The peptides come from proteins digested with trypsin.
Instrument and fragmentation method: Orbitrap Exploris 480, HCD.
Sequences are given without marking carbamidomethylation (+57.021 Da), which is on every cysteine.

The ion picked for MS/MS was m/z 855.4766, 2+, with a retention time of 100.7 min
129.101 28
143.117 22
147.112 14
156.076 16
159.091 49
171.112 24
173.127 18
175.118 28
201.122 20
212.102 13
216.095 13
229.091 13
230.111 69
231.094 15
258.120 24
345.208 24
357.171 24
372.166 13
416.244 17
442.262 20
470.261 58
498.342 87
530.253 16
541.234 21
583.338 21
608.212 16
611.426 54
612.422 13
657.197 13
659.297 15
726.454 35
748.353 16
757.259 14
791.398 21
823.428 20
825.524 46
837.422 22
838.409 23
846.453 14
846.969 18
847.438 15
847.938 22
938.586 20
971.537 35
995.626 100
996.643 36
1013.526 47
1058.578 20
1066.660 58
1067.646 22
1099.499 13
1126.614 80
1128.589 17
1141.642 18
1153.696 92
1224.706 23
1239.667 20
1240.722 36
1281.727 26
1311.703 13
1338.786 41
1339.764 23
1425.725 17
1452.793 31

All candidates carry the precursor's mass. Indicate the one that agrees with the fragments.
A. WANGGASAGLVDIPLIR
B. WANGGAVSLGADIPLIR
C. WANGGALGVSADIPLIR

A; WANGGASAGLVDIPLIR.

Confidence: 0.90
Interpreted peaks: 143.117 internal GL-CO | 159.091 imm(W) | 171.112 internal GL | 175.118 y1 | 212.102 internal ASA-H2O | 216.095 internal GAS | 229.091 internal NGG | 230.111 internal ASA | 258.120 b2 | 372.166 b3 | 498.342 y4 | 611.426 y5 | 726.454 y6 | 825.524 y7 | 846.453 prec-H2O++ | 846.969 prec-NH3++ | 938.586 y8 | 995.626 y9 | 1066.660 y10 | 1099.499 b12 | 1153.696 y11 | 1281.727 y13 | 1338.786 y14 | 1452.793 y15